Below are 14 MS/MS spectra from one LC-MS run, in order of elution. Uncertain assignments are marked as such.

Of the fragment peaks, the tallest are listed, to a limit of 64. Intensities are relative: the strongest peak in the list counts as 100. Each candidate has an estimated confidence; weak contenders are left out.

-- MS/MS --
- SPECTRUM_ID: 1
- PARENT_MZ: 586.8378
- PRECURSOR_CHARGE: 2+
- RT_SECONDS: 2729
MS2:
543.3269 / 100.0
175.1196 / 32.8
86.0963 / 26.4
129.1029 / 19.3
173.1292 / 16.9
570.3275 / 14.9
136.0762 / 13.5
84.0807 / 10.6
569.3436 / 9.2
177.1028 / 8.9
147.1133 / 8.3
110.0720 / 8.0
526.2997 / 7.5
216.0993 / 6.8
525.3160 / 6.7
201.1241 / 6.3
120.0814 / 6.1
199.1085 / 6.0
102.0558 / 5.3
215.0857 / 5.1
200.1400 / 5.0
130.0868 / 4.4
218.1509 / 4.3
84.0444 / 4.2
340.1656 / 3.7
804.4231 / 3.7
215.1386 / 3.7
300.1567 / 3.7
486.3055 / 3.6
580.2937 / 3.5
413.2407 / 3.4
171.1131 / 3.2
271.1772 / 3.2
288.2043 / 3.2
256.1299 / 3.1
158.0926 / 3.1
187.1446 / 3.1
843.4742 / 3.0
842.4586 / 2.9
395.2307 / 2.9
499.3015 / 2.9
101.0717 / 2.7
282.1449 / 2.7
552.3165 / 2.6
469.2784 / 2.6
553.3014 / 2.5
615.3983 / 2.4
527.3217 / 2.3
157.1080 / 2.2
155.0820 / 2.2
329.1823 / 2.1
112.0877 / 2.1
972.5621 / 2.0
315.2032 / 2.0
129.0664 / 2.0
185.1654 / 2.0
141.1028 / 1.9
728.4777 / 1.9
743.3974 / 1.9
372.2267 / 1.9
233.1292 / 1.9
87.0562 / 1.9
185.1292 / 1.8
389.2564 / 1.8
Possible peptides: unidentified

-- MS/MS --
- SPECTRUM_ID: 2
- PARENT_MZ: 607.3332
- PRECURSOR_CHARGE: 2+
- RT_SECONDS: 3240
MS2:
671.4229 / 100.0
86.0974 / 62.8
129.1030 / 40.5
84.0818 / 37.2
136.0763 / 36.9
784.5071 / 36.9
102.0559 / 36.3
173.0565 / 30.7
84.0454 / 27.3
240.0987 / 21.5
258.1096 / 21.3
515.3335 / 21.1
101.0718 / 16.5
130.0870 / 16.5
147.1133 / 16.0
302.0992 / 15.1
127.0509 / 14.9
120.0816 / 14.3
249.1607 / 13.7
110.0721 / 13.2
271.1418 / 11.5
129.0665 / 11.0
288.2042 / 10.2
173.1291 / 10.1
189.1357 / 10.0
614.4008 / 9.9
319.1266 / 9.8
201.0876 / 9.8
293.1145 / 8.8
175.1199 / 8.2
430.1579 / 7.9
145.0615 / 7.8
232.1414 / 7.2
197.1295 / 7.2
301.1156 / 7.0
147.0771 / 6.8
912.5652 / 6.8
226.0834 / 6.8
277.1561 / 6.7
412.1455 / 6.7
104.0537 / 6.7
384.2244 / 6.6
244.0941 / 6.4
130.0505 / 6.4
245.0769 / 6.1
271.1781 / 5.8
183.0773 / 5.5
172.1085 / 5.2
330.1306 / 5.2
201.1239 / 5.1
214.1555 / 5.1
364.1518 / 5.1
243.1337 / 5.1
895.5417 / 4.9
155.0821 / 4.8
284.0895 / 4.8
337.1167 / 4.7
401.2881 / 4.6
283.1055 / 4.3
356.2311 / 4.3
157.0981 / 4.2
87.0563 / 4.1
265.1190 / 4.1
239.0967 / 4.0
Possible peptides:
1. GDEQIGVNIVR[Methyl] (90%)
Identified fragments: imm. E-H2O at 84.0454, imm. L/I at 86.0974, imm. N at 87.0563, imm. Q at 101.0718, imm. E at 102.0559, a2 at 145.0615, y1-NH3 at 172.1085, b2 at 173.0565, y1 at 189.1357, int(GVN) at 271.1418, y2-NH3 at 271.1781, b3-H2O at 284.0895, y2 at 288.2042, b3 at 302.0992, int(IGVN) at 384.2244, y3 at 401.2881, b4-H2O at 412.1455, b4 at 430.1579, y4 at 515.3335, y5 at 614.4008, y6 at 671.4229, y7 at 784.5071, y8-NH3 at 895.5417, y8 at 912.5652

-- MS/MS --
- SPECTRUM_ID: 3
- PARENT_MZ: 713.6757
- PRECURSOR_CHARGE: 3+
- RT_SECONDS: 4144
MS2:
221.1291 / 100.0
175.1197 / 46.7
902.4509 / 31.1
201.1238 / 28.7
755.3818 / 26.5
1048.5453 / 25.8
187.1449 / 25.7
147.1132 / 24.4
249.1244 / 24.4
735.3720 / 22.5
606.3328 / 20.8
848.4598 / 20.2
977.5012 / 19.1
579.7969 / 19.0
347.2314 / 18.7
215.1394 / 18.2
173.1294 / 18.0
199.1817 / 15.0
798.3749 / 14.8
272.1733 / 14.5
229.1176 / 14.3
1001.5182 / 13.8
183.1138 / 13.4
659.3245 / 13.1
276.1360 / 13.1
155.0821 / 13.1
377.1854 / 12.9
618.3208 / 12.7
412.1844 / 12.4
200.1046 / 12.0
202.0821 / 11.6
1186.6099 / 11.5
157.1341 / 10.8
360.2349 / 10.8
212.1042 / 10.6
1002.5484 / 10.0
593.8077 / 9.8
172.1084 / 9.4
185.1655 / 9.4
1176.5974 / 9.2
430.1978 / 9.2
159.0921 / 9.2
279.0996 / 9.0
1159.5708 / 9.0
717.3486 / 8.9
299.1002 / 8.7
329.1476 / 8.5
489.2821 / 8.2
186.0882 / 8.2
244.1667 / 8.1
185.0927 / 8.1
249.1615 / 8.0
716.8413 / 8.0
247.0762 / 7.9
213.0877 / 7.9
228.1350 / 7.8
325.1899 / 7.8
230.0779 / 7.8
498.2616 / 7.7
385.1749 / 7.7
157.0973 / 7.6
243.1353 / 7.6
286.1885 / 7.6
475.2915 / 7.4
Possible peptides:
1. LDNSIYDMGQVFHEEGKR as its M+1 isotope (99%)
Identified fragments: y3-NH3(2+) at 172.1084, y1 at 175.1197, a2 at 201.1238, b2 at 229.1176, y2-NH3 at 286.1885, y3 at 360.2349, b4-H2O at 412.1844, b4 at 430.1978, y4 at 489.2821, y10(2+) at 593.8077, y5 at 618.3208, y11(2+) at 659.3245, y12(2+) at 716.8413, y12(2+) 13C at 717.3486, y6 at 755.3818, y13(2+) at 798.3749, y7 at 902.4509, y8 at 1001.5182, y10 at 1186.6099

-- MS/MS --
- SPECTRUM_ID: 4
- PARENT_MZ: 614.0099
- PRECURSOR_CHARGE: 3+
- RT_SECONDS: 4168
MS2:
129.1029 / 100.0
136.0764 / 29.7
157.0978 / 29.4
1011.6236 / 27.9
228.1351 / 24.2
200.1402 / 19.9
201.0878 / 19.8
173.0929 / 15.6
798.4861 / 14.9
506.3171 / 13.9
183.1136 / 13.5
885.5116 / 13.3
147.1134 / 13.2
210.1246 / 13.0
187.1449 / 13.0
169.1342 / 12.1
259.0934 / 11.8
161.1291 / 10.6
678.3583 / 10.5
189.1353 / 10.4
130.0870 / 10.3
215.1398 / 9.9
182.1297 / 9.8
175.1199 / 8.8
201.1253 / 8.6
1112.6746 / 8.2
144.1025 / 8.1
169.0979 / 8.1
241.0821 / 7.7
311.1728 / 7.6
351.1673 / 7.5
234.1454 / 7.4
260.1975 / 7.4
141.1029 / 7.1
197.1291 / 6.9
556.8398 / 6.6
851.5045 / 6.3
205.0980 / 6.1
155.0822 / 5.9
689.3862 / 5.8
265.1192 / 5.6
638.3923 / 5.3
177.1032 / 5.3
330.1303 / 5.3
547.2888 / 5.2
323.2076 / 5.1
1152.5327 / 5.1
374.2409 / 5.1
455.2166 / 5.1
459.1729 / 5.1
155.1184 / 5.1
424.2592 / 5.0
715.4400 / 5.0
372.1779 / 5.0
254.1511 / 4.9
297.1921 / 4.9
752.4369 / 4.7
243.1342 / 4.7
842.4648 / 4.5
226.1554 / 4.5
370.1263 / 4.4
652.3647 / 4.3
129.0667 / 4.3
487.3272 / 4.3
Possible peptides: no confident match

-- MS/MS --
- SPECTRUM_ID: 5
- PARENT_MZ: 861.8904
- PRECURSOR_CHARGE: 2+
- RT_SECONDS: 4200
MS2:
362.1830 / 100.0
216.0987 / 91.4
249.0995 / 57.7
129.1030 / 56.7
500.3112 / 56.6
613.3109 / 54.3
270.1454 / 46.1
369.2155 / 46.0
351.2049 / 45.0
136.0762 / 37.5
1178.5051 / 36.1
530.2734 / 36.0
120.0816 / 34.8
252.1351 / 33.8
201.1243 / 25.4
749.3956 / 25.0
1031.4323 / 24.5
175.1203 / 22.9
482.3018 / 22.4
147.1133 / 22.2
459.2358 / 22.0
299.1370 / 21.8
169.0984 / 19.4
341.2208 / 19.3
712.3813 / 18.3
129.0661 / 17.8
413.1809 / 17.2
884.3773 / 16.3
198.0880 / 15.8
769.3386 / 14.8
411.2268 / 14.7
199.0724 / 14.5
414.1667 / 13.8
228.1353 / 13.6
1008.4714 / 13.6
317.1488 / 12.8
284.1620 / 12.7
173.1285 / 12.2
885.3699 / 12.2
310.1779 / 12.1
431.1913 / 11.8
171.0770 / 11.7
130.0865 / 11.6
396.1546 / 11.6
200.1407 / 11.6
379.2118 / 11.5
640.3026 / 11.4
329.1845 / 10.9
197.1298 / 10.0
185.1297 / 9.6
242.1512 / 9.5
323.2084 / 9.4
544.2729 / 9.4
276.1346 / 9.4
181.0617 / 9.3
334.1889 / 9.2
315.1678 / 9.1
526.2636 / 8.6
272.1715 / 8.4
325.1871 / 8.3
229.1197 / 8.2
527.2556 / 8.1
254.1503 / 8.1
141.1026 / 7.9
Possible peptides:
1. TNTNIFFDENDTYK as its M+1 isotope (99%)
Identified fragments: imm. F at 120.0816, y1-H2O at 129.1030, y1-NH3 at 130.0865, imm. Y at 136.0762, y1 at 147.1133, b2-H2O at 198.0880, b2-NH3 at 199.0724, b2 at 216.0987, b3-H2O at 299.1370, y2 at 310.1779, b3 at 317.1488, int(TNI) at 329.1845, y3 at 411.2268, b4-H2O at 413.1809, b4-NH3 at 414.1667, b4 at 431.1913, b5-H2O at 526.2636, b5-NH3 at 527.2556, b5 at 544.2729, y5 at 640.3026, y6 at 769.3386, y7 at 884.3773, y8 at 1031.4323, y9 at 1178.5051

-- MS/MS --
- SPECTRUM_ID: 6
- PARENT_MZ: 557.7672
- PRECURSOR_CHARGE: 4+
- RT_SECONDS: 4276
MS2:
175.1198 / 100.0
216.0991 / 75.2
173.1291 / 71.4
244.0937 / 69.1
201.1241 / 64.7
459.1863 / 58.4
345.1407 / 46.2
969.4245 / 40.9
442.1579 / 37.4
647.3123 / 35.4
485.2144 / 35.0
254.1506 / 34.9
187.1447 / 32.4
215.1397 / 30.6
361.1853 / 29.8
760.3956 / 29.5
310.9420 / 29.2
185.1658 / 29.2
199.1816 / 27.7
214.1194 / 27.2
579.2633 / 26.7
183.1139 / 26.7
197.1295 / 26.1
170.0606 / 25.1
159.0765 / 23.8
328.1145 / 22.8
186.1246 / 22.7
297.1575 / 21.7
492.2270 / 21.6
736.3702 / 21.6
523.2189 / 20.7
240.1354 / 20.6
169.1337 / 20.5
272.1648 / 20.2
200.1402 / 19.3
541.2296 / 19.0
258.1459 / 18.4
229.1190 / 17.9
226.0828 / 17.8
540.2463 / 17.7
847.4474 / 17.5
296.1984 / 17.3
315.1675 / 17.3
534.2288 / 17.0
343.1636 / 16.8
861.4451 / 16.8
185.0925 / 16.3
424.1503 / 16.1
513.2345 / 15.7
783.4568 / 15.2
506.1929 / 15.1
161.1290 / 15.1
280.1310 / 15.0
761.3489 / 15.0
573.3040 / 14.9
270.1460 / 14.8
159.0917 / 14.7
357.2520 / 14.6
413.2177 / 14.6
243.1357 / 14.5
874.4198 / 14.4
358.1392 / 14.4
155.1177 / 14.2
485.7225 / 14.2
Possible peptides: none found

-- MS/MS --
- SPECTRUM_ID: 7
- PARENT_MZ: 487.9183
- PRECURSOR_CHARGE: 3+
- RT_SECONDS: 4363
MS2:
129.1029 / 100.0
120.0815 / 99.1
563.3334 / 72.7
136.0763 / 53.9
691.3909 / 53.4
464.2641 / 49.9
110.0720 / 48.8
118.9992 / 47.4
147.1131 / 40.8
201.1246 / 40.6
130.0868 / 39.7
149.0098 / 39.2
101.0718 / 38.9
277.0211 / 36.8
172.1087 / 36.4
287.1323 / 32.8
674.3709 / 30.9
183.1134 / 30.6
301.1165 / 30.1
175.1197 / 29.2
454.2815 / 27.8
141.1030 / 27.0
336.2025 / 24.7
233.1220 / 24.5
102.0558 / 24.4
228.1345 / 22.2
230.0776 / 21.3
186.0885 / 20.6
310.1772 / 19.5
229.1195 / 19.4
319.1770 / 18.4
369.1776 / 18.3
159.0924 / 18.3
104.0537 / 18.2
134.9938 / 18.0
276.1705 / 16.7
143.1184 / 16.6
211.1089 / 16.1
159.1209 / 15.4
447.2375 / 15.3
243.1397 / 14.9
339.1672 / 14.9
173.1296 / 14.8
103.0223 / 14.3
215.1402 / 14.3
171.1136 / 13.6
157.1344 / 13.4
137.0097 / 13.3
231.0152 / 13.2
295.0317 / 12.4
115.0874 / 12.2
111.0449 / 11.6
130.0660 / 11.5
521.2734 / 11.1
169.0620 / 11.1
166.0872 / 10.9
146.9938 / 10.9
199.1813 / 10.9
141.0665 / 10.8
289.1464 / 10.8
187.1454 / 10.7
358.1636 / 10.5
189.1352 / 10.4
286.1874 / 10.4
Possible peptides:
1. ANDLEEVQVQFR[Methyl] (85%)
Identified fragments: imm. Q at 101.0718, imm. E at 102.0558, imm. F at 120.0815, b2-NH3 at 169.0620, y1-NH3 at 172.1087, b2 at 186.0885, y1 at 189.1352, b3 at 301.1165, y2-NH3 at 319.1770, y2 at 336.2025, int(DLE) at 358.1636, y3-NH3 at 447.2375, y3 at 464.2641, y4 at 563.3334, y5-NH3 at 674.3709, y5 at 691.3909

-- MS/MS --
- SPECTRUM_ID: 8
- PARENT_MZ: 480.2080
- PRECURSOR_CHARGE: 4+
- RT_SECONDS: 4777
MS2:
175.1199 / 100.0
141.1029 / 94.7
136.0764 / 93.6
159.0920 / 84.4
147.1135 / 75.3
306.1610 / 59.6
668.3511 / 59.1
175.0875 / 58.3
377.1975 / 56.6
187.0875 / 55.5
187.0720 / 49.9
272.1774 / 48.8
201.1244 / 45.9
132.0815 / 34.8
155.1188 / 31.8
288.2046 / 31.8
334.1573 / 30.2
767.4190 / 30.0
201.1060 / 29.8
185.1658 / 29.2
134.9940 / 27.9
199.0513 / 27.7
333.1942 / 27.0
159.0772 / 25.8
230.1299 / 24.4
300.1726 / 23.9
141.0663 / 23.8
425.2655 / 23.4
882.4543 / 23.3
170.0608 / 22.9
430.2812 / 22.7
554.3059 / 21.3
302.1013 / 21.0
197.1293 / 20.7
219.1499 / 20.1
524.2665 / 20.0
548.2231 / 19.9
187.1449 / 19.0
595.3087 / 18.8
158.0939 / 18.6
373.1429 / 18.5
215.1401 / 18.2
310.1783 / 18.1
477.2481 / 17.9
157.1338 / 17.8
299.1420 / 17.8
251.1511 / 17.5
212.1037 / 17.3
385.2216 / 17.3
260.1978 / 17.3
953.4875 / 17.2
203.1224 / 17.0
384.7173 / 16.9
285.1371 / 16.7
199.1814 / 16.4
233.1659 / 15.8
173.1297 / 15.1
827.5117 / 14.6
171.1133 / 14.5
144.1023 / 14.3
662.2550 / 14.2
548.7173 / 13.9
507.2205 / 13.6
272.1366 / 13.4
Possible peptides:
1. VMW[Oxidation]DTDAIHAEAFAMR with a potassium ion in place of a proton (+37.956 Da); the site is not settled (20%)
2. VM[Oxidation]WDTDAIHAEAFAMR + a potassium ion in place of a proton (+37.956 Da) (site open) (15%)
The doubt is over which residue is modified.
Identified fragments, taking the likeliest candidate: y1-NH3 at 158.0939, imm. W at 159.0920, y1 at 175.1199, a2 at 203.1224, y2 at 306.1610, y3 at 377.1975, y4 at 524.2665, b4 at 548.2231, y5 at 595.3087, b11(2+) at 662.2550

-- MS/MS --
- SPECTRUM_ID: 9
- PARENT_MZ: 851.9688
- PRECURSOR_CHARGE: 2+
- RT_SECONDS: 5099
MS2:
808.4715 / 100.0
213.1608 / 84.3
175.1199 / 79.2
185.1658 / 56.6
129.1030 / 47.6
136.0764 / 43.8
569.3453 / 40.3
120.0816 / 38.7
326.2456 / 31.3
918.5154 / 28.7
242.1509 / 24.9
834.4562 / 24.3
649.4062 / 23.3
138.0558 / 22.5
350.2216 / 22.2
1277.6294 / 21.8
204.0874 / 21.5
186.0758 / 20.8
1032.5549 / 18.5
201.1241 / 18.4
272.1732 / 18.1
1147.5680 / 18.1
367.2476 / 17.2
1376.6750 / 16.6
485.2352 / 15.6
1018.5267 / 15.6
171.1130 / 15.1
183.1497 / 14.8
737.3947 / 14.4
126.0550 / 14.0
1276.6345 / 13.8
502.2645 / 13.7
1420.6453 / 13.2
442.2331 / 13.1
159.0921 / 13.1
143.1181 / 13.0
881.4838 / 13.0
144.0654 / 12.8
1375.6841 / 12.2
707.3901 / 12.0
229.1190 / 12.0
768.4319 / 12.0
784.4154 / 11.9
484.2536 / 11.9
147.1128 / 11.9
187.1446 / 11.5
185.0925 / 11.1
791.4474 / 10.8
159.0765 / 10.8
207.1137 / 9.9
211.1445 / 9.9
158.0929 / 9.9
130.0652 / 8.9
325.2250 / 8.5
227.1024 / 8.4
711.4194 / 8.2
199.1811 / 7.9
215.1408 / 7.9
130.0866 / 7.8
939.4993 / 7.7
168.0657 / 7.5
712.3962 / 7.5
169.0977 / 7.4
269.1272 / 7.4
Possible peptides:
1. VLLVEDNPGDVYLVR as its M+2 isotope (99%)
Identified fragments: imm. Y at 136.0764, y1-NH3 at 158.0929, y1 at 175.1199, a2 at 185.1658, b2 at 213.1608, int(NPG) at 269.1272, b3 at 326.2456, y5 at 649.4062, y8 at 918.5154, y9 at 1032.5549, y10 at 1147.5680, y11 at 1276.6345, y11 13C at 1277.6294, y12 at 1375.6841

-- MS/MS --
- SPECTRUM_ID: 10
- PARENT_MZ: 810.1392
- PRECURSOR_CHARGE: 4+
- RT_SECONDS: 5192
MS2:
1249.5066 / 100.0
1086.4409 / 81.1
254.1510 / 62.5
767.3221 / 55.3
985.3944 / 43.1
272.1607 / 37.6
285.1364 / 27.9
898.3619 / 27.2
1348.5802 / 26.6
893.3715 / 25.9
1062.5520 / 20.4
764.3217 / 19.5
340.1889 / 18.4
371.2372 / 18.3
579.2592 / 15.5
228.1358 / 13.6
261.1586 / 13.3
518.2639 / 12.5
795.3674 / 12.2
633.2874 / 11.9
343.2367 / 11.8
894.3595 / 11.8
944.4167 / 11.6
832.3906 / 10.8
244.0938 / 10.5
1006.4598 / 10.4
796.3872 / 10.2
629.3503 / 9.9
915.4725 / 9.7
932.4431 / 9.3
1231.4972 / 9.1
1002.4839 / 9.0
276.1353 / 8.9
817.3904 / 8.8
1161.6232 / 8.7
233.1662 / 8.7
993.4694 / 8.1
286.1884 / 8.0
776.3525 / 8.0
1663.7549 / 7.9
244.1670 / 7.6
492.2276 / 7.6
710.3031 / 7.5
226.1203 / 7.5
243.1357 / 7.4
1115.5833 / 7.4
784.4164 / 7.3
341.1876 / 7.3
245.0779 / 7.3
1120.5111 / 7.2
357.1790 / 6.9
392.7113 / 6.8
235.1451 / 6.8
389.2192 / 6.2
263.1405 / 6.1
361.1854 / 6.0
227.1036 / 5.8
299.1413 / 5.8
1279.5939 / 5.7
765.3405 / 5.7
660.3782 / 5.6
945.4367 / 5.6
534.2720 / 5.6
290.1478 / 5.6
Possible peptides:
1. FHSLTNEDYEGKELPLEINIEMDEQNK as its M+2 isotope (90%)
Identified fragments: y2 at 261.1586, b2 at 285.1364, int(ELP) at 340.1889, int(EIN) at 357.1790, y3 at 389.2192, y4 at 518.2639, y5 at 633.2874, y6 at 764.3217, b13-NH3(2+) at 767.3221, b14(2+) at 832.3906, y7 at 893.3715, b8 at 944.4167, b17-NH3(2+) at 993.4694, y8 at 1006.4598, y9 at 1120.5111, b14 at 1663.7549

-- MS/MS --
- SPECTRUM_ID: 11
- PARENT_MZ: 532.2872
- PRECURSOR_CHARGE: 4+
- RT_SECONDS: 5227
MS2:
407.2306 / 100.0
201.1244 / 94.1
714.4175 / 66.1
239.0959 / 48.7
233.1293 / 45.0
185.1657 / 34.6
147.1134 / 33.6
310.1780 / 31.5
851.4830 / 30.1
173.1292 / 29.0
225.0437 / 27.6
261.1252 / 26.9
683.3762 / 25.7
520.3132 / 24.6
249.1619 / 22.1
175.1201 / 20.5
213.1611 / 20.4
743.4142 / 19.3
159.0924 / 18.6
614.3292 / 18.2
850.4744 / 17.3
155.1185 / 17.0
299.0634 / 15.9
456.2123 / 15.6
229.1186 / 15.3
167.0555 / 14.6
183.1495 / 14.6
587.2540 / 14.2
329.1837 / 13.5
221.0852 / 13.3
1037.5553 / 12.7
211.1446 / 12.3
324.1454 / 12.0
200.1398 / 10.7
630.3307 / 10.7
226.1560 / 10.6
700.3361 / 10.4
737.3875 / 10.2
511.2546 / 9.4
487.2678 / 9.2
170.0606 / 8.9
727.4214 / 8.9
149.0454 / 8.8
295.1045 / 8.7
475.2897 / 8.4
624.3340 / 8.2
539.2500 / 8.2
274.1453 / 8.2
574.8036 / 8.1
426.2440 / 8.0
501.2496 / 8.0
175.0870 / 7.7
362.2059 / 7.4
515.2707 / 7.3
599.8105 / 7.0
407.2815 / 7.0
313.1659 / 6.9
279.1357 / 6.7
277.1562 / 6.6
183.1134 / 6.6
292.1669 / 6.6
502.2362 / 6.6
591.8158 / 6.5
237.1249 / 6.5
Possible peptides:
1. KWADILPKDDM[Oxidation]LYLPYK as its M+1 isotope (85%)
2. KW[Oxidation]ADILPKDDMLYLPYK as its M+1 isotope (10%)
The doubt is over which residue is modified.
Identified fragments, taking the likeliest candidate: y1 at 147.1134, imm. W at 159.0924, y2-H2O at 292.1669, y2 at 310.1780, y3 at 407.2306, int(PKDD) at 456.2123, b4 at 501.2496, y4 at 520.3132, b10(2+) at 591.8158, b5 at 614.3292, y5 at 683.3762, b6 at 727.4214

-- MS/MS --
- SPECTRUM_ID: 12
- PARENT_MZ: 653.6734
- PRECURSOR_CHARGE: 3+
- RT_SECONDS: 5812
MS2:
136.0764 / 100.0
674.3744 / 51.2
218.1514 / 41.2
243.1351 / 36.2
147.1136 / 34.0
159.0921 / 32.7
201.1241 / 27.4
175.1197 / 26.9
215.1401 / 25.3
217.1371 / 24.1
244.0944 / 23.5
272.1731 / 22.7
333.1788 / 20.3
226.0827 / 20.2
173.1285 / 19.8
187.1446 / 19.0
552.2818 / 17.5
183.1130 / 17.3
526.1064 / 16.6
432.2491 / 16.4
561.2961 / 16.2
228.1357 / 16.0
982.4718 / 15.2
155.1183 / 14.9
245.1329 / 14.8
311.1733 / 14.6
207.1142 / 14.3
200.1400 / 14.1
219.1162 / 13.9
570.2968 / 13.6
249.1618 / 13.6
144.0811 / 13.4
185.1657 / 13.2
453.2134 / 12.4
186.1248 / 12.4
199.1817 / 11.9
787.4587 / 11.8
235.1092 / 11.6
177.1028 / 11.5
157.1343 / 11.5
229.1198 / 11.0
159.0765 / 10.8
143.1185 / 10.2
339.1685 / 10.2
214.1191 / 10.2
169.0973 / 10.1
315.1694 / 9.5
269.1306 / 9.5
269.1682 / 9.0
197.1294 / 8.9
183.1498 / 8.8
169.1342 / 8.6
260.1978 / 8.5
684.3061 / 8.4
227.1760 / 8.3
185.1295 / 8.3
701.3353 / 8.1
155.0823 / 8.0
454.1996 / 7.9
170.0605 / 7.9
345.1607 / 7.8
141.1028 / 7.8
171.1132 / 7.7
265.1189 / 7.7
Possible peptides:
1. ENINVMLENNILEVDAK as its M+1 isotope (98%)
Identified fragments: y1 at 147.1136, y2-H2O at 200.1400, y2-NH3 at 201.1241, y2 at 218.1514, b2-H2O at 226.0827, b2 at 244.0944, y3-H2O at 315.1694, y3 at 333.1788, b3-H2O at 339.1685, int(NVM) at 345.1607, y4 at 432.2491, b4-H2O at 453.2134, b4-NH3 at 454.1996, b5-H2O at 552.2818, y5 at 561.2961, b5 at 570.2968, y6 at 674.3744, b6-NH3 at 684.3061, b6 at 701.3353, y7 at 787.4587

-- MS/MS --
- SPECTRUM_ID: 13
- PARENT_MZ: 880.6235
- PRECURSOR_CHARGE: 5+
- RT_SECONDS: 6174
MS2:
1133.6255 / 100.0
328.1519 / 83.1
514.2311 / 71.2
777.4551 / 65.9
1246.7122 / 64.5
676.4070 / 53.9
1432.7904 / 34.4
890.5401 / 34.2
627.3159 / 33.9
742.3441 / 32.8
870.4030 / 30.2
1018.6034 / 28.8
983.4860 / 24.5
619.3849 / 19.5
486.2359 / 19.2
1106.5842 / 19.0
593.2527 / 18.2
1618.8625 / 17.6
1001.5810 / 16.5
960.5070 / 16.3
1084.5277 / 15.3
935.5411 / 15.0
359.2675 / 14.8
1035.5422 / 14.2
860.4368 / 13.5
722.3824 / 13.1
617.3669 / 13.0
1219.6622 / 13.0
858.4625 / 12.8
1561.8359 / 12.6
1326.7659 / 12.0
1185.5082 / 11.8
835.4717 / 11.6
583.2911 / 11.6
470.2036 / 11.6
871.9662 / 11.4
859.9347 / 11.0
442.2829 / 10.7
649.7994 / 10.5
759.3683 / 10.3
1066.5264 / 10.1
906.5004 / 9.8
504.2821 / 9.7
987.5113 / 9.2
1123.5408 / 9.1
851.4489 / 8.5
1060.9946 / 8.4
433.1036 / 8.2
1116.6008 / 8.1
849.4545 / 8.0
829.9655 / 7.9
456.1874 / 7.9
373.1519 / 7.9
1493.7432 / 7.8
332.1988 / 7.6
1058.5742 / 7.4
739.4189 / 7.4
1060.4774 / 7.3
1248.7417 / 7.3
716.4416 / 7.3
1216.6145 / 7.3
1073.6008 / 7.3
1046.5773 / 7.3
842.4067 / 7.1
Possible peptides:
1. AFLFNAEFEDHAEHVYAQFVAENPQWEDQPVHNELVK as its M+1 isotope (55%)
Identified fragments: b3 at 332.1988, y3 at 359.2675, y6-NH3 at 722.3824, y6 at 739.4189, y14(2+) at 859.9347, y14(2+) 13C at 860.4368, b15-H2O(2+) at 870.4030, y8 at 935.5411, y9-NH3 at 1046.5773, b18(2+) at 1060.4774, y18(2+) at 1066.5264, y12 at 1493.7432

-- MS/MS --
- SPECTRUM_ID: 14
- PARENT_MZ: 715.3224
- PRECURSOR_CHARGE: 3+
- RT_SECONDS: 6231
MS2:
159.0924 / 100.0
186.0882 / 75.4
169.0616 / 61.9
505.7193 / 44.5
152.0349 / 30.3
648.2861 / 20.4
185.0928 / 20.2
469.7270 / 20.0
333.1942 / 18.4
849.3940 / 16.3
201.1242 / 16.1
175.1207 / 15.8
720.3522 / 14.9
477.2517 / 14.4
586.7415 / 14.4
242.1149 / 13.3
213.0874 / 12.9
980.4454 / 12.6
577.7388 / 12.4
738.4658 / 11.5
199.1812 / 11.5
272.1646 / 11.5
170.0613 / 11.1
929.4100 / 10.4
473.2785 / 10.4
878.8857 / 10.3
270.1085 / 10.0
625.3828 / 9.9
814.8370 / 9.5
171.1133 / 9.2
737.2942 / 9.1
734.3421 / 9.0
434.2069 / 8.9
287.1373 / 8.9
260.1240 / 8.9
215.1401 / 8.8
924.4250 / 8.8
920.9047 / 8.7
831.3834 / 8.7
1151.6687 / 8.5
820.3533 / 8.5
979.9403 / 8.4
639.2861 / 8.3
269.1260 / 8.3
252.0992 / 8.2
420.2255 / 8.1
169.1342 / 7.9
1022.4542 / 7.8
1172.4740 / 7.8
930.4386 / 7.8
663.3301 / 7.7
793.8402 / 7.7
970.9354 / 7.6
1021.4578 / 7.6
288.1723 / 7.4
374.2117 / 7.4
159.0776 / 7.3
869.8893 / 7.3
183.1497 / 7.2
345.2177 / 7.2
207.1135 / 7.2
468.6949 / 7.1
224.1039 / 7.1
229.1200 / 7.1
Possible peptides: not identified

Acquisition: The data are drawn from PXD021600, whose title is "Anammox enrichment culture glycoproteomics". Organisms in this study: Candidatus Kuenenia stuttgartensis and Candidatus Brocadia sapporoensis. The sample: material: enrichment culture biomass. Protease: trypsin. Mass spectrometer: Q Exactive. Fragmentation method: HCD.